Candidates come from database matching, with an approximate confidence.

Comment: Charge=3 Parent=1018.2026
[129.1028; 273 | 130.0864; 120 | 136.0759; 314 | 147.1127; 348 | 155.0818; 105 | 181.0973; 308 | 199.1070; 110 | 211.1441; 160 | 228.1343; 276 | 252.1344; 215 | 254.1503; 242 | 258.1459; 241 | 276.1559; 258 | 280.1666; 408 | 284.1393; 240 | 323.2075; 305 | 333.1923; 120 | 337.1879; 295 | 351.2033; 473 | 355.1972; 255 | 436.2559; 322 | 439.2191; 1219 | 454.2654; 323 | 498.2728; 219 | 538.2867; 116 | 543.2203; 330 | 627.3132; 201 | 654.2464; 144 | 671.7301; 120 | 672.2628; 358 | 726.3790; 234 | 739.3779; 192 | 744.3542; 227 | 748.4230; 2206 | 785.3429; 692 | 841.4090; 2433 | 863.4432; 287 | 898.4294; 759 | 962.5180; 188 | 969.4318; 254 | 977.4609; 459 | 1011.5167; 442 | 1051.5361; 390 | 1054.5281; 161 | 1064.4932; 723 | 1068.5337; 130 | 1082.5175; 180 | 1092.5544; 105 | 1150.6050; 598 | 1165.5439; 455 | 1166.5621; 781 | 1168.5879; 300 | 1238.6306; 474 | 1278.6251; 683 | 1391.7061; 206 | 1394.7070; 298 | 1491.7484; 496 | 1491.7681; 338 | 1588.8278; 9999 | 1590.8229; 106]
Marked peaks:
129.1028 a2
130.0864 y1-NH3
136.0759 imm Y
147.1127 y1
155.0818 internal-PG
181.0973 internal-PT-H2O
199.1070 internal-PT
211.1441 internal-LP
252.1344 internal-PPG
254.1503 b3
258.1459 y2-H2O
276.1559 y2
284.1393 internal-PW
337.1879 b4-H2O
351.2033 internal-PPGV
355.1972 b4
436.2559 b5-H2O
439.2191 y3
454.2654 b5
498.2728 internal-PPGVF
538.2867 y4
543.2203 internal-PWSGD
627.3132 internal-PPGVFE
672.2628 internal-PWSGDE
748.4230 y6
863.4432 y7
962.5180 y8
1238.6306 y10
1391.7061 y25-NH3²⁺
1394.7070 y12
1491.7681 y13
1588.8278 y14
Best match: GVPTVPWSGDEILLPPGVFEVDPLVYEK
Certainty: 99%
Modifications: none
Elemental formula: C145H218N30O42
Monoisotopic mass: 3051.5845 Da
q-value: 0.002
From protein: Acetyl-CoA carboxylase, putative (Tb08.10K10.720, Q57YR7)
Protein's organism: Trypanosoma brucei
Neutral mass: 3051.586 Da

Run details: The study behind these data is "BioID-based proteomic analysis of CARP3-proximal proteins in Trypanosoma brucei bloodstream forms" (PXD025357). Biological source: Trypanosoma brucei. Sample conditions: material: cells; time: bloodstream form. Enzyme used for proteolysis: trypsin. Spectra were acquired on Q Exactive. These are deconvoluted peaks, so an ion of higher charge, the precursor included, can appear at its 1+ m/z.